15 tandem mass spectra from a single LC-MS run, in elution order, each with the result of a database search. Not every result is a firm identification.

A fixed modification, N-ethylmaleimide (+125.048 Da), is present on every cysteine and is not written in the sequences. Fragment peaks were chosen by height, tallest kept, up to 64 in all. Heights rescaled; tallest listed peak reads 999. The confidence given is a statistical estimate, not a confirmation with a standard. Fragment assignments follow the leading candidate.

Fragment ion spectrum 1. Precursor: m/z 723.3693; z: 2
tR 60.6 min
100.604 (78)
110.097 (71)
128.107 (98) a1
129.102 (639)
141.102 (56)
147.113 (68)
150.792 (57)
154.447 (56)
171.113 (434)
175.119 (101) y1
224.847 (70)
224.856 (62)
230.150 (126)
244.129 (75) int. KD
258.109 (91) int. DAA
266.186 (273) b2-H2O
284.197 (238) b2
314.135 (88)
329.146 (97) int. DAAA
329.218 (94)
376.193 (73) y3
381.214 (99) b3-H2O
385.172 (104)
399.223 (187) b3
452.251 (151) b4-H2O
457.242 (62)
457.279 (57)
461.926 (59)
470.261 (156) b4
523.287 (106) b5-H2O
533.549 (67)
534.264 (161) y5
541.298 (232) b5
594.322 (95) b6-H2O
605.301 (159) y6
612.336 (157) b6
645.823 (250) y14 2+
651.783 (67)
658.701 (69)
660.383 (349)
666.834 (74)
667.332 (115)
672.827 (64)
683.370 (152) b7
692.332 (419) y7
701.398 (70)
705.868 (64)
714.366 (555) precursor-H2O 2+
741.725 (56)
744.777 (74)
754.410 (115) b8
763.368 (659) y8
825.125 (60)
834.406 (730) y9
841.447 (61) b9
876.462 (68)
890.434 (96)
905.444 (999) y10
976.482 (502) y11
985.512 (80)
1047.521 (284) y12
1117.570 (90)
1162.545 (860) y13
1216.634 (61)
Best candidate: (ac)-LKDAAAAASASASNR, probability 85%; else anything else, probability 15%

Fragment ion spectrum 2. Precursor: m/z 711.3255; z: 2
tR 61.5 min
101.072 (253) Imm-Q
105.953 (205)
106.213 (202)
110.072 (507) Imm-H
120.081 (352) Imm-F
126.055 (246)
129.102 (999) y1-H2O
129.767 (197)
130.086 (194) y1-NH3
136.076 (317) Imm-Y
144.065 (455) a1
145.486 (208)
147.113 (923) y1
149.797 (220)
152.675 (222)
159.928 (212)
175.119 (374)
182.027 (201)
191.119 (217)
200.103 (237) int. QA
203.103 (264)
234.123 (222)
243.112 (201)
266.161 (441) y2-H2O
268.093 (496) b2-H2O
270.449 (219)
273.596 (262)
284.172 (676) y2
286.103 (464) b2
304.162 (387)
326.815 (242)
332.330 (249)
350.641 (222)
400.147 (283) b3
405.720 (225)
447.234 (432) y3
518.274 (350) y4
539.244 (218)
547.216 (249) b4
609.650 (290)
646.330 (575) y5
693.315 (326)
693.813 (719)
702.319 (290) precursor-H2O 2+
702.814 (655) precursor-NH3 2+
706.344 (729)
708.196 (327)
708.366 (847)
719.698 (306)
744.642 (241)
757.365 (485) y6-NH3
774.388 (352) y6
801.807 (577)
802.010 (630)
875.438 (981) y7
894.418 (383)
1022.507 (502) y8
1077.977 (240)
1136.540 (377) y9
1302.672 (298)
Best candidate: (ac)-ENNFTQQAYHK, probability 90%

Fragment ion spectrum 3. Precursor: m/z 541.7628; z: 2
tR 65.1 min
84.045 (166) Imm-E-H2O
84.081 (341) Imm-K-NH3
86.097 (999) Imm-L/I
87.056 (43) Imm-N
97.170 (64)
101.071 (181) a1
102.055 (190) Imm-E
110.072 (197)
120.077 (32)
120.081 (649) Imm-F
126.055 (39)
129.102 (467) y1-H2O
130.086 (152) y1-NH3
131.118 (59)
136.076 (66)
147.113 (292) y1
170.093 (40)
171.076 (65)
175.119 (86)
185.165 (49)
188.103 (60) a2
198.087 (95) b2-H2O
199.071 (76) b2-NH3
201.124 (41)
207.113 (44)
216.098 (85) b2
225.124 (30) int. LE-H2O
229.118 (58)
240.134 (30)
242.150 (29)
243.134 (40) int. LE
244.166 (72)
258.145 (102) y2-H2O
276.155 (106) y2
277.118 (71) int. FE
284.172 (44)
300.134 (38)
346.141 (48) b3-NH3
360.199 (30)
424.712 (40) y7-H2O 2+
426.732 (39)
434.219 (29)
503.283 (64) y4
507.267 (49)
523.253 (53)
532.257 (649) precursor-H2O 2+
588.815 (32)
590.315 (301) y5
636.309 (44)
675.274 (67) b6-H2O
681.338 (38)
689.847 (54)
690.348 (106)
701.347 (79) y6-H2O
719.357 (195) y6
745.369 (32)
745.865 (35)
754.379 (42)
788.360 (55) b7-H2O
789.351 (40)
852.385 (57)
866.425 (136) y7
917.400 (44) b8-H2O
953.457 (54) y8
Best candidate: QSFESNLEK as its M+1 isotope, probability 99%

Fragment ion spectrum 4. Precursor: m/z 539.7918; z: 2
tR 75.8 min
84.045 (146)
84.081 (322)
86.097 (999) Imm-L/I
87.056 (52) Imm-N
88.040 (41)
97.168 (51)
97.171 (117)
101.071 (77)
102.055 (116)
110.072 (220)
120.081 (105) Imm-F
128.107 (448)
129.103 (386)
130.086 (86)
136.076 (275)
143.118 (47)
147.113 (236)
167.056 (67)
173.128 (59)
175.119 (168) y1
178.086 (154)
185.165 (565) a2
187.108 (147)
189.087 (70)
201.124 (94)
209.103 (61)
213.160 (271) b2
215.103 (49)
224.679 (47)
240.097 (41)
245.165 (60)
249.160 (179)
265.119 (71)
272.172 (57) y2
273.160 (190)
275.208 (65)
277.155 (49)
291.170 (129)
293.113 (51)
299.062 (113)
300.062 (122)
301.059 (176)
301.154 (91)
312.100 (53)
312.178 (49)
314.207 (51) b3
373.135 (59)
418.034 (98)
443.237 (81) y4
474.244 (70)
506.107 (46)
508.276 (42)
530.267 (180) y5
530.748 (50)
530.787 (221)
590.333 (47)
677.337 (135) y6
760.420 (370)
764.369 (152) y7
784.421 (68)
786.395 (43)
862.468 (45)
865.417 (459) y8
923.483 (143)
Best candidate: LVTSFSGNPR as its M+1 isotope, probability 99%

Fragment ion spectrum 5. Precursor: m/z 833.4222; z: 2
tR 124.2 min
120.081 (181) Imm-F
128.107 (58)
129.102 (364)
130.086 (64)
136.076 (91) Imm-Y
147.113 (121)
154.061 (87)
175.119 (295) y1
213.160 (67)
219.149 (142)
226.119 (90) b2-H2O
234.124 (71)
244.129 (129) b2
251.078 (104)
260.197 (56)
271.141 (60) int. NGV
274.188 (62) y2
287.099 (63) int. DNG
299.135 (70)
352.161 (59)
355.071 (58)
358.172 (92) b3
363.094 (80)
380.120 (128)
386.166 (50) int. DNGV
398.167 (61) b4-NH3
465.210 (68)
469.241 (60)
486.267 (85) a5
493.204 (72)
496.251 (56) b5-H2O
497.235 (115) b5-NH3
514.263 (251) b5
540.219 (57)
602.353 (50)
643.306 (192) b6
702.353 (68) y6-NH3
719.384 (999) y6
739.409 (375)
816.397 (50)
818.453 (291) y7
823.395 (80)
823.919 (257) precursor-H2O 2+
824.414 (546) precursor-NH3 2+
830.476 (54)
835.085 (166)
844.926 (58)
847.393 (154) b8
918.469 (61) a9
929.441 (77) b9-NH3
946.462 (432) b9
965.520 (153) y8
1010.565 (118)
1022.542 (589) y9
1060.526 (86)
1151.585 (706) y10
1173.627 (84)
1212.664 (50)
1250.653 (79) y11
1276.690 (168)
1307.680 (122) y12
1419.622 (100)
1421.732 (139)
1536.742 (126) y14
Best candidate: KDNGVEGFVPANYVR as its M+1 isotope, probability 99%

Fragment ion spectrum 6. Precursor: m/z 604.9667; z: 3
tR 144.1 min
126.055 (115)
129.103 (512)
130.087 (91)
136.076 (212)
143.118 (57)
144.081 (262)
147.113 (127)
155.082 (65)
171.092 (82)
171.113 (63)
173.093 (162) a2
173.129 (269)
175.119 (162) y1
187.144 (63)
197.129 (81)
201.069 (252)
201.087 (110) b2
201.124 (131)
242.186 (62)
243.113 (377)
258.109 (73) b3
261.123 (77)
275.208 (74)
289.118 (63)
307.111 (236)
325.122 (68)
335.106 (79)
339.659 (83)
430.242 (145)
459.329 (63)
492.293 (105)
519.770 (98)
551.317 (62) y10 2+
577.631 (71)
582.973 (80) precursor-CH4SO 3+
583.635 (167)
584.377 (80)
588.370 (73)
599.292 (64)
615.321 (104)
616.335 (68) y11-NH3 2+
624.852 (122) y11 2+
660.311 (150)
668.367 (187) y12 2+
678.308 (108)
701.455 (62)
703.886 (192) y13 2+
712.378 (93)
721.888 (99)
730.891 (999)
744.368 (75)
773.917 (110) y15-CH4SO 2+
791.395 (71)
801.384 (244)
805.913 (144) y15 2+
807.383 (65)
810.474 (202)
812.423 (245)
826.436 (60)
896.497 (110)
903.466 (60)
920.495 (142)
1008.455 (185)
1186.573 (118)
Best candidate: AEGM(ox)ASFGESIKDLAIR as its M+2 isotope, probability 80%; else STQTRSGGGGGGGHARNQK, probability 5%; else anything else, probability 15%
The evidence is split between these peptides.

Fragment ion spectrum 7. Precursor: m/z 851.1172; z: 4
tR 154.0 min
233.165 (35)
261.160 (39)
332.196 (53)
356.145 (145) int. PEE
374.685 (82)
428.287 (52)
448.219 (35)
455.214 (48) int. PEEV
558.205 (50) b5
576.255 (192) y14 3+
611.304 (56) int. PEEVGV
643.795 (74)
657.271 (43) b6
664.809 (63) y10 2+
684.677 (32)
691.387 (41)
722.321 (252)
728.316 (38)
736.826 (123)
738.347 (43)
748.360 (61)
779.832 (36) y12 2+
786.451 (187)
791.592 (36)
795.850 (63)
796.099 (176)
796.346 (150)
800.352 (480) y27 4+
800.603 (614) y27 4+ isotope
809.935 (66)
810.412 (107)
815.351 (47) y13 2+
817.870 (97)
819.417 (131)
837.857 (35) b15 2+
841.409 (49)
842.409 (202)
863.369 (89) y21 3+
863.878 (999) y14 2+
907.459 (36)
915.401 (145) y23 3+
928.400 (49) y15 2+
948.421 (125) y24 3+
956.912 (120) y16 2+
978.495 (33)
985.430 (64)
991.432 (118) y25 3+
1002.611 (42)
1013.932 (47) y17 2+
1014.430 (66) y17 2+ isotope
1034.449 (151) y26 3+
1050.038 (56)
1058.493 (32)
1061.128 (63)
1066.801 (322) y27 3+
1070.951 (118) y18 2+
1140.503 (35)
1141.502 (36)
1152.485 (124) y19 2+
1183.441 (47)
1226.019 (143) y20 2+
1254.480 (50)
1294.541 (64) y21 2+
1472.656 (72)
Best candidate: SDPEEVGVHFYNNGEPADDREGYTCFATR as its M+1 isotope, probability 99%

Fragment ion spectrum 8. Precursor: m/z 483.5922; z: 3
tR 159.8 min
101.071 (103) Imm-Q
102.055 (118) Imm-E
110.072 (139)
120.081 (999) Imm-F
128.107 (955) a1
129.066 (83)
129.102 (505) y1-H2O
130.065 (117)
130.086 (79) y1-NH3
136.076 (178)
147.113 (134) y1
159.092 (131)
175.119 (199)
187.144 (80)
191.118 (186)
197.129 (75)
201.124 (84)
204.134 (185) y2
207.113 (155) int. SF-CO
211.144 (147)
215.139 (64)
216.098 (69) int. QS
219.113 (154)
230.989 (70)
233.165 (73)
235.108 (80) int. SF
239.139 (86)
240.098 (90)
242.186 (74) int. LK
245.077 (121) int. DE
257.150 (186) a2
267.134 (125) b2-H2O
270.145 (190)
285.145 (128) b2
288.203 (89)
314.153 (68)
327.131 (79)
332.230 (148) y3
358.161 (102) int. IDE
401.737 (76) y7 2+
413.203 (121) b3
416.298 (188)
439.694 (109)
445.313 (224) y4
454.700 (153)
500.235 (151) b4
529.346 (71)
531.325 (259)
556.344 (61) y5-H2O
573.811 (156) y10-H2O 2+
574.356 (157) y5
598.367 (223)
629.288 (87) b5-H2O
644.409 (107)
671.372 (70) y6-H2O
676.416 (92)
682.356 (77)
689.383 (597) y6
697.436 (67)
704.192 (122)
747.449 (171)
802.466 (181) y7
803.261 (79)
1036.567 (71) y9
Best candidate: (ac)-LEQSFIDELKGK, probability 90%

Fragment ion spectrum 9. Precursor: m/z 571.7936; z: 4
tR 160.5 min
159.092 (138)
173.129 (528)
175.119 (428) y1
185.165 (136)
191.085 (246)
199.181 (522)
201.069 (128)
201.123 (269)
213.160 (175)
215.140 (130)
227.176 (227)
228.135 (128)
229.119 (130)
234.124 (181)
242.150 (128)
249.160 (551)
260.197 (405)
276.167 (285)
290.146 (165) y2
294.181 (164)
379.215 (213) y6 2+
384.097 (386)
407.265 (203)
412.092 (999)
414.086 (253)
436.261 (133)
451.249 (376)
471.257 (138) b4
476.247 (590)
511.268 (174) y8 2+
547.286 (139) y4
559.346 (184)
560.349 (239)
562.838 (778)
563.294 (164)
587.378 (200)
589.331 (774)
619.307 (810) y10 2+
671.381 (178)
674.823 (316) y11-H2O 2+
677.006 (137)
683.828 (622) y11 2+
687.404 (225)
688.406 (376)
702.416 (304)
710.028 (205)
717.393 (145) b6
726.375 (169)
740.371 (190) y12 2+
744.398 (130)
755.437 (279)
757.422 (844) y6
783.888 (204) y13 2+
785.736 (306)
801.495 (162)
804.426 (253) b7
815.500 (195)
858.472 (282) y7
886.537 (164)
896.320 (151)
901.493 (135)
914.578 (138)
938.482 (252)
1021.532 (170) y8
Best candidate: NKDLVFSLESEYTPLKEDR as its M+1 isotope, probability 99%

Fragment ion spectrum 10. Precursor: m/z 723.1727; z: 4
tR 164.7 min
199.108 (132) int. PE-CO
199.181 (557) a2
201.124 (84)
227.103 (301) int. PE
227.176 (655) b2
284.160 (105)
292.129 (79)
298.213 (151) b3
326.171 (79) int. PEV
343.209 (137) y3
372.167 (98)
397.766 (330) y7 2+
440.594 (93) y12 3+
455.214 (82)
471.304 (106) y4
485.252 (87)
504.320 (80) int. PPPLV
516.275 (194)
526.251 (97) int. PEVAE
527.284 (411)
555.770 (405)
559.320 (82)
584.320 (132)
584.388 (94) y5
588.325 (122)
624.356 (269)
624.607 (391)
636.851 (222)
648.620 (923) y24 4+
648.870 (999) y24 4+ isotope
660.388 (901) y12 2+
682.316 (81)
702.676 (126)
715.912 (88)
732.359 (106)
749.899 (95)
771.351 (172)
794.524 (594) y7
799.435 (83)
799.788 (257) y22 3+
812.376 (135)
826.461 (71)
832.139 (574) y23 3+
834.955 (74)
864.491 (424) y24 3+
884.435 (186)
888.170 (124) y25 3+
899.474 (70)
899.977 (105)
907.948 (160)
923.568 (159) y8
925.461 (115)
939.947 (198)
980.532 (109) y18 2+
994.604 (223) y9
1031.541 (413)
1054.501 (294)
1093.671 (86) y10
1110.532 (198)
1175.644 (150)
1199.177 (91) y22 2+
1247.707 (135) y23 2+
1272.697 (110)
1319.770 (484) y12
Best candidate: LLAPPPLVKPDTQAQPEVAEPLLKPAR as its M+1 isotope, probability 99%

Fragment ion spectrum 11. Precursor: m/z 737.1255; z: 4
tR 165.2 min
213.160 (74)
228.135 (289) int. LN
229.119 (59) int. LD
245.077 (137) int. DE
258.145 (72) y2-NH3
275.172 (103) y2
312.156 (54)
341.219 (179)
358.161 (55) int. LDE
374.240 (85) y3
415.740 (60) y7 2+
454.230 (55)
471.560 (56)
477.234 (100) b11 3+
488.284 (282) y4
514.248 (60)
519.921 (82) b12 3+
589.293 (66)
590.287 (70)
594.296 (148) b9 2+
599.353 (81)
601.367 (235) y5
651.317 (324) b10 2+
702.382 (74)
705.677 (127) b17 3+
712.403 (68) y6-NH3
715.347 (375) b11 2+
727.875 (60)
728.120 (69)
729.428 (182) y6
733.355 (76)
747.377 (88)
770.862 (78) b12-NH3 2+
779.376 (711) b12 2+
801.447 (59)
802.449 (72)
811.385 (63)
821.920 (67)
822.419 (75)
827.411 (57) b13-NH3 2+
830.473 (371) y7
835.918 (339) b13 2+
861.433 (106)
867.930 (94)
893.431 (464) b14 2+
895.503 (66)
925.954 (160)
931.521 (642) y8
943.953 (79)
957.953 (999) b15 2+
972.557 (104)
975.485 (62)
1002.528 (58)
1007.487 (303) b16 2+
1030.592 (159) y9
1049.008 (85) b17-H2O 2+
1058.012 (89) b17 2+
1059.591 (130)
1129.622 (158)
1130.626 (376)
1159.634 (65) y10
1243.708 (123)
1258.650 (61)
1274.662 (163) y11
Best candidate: M(ox)RDEQIRELNQQLDEVTTQLNVQK as its M+1 isotope, probability 99%

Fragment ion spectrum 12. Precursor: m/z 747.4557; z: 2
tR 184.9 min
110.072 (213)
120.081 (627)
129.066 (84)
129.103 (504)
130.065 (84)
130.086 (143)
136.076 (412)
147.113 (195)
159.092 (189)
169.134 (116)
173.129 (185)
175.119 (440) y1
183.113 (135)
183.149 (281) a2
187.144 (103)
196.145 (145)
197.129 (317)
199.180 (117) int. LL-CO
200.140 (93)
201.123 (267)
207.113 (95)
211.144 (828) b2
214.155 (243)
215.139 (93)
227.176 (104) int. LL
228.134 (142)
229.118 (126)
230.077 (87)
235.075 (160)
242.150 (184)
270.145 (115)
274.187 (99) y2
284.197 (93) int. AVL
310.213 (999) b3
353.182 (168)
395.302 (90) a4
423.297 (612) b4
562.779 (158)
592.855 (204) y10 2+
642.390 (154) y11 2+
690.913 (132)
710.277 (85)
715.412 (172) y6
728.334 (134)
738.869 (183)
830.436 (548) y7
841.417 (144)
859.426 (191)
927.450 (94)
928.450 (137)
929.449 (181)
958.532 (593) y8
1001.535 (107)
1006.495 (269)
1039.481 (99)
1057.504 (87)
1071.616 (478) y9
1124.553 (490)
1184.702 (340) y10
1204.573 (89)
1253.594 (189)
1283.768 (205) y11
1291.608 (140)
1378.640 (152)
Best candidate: (+26)-IAVLLKDEQALVR, probability 55%; else anything else, probability 45%

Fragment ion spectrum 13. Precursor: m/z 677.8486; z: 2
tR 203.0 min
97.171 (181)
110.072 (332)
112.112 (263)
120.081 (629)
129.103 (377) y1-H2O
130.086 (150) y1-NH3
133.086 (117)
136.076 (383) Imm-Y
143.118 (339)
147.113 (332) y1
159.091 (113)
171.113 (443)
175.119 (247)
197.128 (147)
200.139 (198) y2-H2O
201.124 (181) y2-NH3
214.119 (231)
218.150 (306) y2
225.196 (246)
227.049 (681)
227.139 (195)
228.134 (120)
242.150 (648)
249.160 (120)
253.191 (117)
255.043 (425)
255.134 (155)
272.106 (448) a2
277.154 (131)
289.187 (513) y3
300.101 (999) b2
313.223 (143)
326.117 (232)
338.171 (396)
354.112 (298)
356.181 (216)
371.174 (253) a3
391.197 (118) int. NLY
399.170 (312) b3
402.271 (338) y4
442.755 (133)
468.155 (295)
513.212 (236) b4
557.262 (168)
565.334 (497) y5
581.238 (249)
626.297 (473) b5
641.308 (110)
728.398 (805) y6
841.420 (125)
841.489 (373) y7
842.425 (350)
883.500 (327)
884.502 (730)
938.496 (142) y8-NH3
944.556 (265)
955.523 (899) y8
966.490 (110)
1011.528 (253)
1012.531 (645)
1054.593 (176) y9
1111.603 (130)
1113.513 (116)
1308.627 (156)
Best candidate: CAVNLYYLAAK as its M+1 isotope, probability 99%

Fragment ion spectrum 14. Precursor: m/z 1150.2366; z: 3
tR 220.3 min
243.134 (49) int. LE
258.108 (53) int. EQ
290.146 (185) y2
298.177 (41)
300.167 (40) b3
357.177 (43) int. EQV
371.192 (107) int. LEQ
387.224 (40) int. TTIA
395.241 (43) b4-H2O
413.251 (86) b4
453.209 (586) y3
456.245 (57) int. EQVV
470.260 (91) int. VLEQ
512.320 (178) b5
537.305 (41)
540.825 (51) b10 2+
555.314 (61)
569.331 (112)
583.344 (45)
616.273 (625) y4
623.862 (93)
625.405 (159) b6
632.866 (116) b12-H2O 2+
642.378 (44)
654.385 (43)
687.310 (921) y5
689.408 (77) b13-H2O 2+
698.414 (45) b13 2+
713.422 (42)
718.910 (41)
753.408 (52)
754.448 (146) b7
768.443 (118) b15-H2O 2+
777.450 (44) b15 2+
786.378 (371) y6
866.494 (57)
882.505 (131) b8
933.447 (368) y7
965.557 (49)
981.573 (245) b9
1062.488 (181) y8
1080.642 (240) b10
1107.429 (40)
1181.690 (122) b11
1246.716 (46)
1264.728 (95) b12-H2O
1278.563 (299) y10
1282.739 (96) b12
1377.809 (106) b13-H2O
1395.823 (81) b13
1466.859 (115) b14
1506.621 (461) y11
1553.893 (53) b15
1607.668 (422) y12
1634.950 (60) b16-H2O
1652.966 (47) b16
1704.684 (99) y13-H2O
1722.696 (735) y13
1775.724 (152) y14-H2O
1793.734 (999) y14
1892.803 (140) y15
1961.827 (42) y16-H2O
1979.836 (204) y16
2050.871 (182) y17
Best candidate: GNKLVLEQVVTTIASVADTCESEFVAYYDR as its M+3 isotope, probability 99%

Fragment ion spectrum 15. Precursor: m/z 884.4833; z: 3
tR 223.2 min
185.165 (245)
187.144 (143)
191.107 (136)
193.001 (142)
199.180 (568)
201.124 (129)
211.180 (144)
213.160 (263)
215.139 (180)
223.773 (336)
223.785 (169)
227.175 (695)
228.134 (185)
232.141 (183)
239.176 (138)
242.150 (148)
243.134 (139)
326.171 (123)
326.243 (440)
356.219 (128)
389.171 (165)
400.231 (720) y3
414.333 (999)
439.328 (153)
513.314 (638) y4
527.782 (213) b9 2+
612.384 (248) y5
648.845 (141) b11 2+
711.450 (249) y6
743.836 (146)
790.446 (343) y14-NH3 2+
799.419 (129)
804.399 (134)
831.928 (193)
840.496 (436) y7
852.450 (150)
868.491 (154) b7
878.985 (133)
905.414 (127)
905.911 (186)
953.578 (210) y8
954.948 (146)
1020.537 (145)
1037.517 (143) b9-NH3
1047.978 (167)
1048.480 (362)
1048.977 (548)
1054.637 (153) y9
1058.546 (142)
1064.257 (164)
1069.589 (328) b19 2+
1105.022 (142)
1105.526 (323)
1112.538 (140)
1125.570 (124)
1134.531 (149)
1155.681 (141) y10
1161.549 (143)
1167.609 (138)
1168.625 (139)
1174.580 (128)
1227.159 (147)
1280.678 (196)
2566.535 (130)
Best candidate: QRIEEIVADLEAQTTIEVVIPQR as its M+1 isotope, probability 75%; else QRIEEIVADLEAQ(deam)TTIEVVIPQR, probability 20%
Deamidation and a 13C precursor both add about 1 Da.

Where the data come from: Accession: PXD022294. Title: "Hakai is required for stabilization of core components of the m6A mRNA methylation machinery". Sample from Drosophila melanogaster. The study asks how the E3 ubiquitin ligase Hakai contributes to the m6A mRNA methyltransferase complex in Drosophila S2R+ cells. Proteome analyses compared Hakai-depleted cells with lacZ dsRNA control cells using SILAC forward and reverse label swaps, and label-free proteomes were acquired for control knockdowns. Recorded for this sample: strain: S2R+; material: cells; genotype: control knockdown (lacZ dsRNA). Proteins were cut into peptides with trypsin. Tandem mass spectra were obtained on Q Exactive Plus by means of HCD fragmentation.